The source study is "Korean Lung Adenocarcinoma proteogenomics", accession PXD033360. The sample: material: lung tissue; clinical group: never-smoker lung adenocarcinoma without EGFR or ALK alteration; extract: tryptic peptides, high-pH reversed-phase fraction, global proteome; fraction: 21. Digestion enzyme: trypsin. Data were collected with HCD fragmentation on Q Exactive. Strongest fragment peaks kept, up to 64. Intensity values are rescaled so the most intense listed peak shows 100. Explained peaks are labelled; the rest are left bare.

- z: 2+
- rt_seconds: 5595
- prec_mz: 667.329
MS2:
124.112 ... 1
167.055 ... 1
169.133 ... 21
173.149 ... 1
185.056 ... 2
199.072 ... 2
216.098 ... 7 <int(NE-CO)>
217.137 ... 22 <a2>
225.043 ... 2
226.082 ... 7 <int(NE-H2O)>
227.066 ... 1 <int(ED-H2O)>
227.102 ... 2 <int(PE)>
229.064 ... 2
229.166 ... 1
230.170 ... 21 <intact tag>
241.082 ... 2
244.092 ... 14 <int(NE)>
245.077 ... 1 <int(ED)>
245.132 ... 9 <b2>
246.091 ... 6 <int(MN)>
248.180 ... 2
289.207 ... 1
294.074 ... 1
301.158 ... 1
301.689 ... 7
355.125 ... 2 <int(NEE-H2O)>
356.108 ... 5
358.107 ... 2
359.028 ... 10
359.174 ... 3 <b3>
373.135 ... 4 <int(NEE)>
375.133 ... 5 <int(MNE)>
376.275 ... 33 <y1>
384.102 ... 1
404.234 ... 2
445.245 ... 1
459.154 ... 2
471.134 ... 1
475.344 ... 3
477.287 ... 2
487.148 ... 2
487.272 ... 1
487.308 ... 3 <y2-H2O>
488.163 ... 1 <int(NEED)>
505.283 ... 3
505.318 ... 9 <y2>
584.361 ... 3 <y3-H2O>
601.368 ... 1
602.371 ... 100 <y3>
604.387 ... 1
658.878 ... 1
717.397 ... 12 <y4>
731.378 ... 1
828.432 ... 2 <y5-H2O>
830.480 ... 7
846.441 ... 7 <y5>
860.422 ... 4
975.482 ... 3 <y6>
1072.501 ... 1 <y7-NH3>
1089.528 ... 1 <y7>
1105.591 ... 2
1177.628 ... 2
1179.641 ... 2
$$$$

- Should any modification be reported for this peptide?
  Yes; a TMT 6/10/11-plex tag on K9.

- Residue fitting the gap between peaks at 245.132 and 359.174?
  Observed 114.042, residue mass 114.043, matched to asparagine (N).

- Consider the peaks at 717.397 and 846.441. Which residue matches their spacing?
  The residue matching the gap of 129.044 is glutamate (E), residue mass 129.043.

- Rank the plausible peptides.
  - IMNEEDPEK(tmt) [secure, 99%]

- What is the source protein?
  PAT complex subunit CCDC47 (CCDC47, Q96A33), residues 444 to 452.

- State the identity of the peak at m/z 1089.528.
  The signal at m/z 1089.528 is annotated y7: the last 7 residues (NEEDPEK), charge 1+.

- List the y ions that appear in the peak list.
  y1, y2, y3, y4, y5, y6 and y7.

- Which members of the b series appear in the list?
  b2 and b3.